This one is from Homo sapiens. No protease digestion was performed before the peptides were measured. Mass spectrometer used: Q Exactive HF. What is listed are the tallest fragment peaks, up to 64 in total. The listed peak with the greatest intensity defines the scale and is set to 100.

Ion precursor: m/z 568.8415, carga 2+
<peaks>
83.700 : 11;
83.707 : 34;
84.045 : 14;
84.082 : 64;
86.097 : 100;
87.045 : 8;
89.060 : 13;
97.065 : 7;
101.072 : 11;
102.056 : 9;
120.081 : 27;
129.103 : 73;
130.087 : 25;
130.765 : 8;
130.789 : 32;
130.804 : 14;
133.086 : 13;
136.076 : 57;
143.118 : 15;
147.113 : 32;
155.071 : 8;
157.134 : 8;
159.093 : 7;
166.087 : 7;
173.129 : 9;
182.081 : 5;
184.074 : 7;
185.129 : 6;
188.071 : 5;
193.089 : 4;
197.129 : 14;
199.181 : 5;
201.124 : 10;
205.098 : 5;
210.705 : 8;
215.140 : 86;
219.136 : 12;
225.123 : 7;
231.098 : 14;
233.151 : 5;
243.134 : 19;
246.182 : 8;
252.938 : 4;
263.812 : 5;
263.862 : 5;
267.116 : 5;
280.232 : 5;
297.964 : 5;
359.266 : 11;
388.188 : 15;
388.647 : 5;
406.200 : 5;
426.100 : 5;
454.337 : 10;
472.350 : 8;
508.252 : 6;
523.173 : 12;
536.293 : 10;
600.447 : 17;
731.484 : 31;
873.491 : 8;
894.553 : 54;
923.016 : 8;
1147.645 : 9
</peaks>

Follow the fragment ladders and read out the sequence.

With m/z 568.8415 and charge 2+, the precursor has a neutral mass of 1135.668 Da.

y series, C-terminal residue first, counted from water plus a proton (19.018):
y1 147.113: +128.095 = K
y2 246.182: +99.069 = V
y3 359.266: +113.084 = L/I
y4 472.350: +113.084 = L/I
y5 600.447: +128.097 = K
y6 731.484: +131.037 = M
y7 894.553: +163.069 = Y
MH+ exceeds the last y ion by 242.12, corresponding to a gap (could be E + L/I, or K + N, in either order)

b series read N-terminus first; origin at a proton (1.007):
b2 243.134: +242.127 = a gap (could be E + L/I, or K + N, in either order)
b3 406.200: +163.066 = Y

Putting the steps together: (242.127 Da)YMKLLVK. This is not a full sequence. Read L as L or I.

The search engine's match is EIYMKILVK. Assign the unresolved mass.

Gap 242.127 -> EI (242.127)
Calculated mass 1135.668 Da; observed 1135.668 Da.

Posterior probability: 99%
Labelled peaks: y1 147.113, y2 246.182, y3 359.266, y4 472.350, y5 600.447, y6 731.484, y7 894.553, b2 243.134, b3 406.200, y1-18 129.103, y1-17 130.087, y4-18 454.337, b2-18 225.123, b3-18 388.188, b7-18 873.491, a1 102.056, a2 215.140, internal IYMK 536.293, imm E-18 84.045, imm K-17 84.082, imm L/I 86.097, imm Y 136.076